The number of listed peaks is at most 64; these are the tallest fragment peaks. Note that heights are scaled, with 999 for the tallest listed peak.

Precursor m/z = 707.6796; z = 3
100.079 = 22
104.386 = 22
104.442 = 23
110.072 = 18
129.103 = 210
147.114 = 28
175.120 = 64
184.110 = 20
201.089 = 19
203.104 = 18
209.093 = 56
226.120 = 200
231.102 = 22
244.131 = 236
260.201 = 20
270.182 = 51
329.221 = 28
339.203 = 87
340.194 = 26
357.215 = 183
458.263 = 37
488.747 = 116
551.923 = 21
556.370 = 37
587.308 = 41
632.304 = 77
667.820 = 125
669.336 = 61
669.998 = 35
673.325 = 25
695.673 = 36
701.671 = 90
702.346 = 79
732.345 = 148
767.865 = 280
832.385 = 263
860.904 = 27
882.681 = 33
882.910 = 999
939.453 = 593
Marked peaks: {"y(1)": 175.120, "y(8)(2+)": 488.747, "y(11)(2+)": 632.304, "y(12)(2+)": 667.820, "y(13)(2+)": 732.345, "y(14)(2+)": 767.865, "y(15)(2+)": 832.385, "y(16)(2+)": 882.910, "y(17)(2+)": 939.453, "y(18)(3+)": 669.336, "b(2)": 244.131, "b(3)": 357.215, "b(4)": 458.263, "b(5)": 587.308, "b(2)-H2O": 226.120, "b(3)-H2O": 339.203, "a(3)": 329.221, "p-H2O(3+)": 701.671, "int. EA": 201.089}
Best candidate: DKITEAEAATDTARQESER 99%
Mods: none | Calculated monoisotopic mass: 2119.9982 Da | Precursor mass error: +8.9 ppm | Matched intensity: 81% | Bond coverage: 10 of 18 | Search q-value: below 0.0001 | Protein: Methyl-accepting chemotaxis protein (C3Y92_00165, A0A4P6HIY5) | Location: 351-369 | Measured neutral mass: 2120.017 Da | Order taken from the database: A9-D11, T12-E18

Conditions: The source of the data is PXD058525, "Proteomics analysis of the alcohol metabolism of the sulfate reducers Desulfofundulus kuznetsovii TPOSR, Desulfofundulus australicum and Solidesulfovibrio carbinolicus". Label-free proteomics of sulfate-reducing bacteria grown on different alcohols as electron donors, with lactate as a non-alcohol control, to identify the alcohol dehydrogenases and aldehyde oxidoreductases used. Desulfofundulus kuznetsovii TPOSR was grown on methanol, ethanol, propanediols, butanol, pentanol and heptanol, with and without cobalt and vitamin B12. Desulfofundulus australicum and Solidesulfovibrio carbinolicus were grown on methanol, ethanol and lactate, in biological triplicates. Sample details: material: cells; genotype: wild type; treatment: electron donor: ethanol; dose: 20 mM; medium: sulfate basal medium with cobalt and vitamin B12; time: mid-exponential phase. The digesting enzyme was trypsin. MS instrument: Orbitrap Exploris 480 | fragmentation: HCD.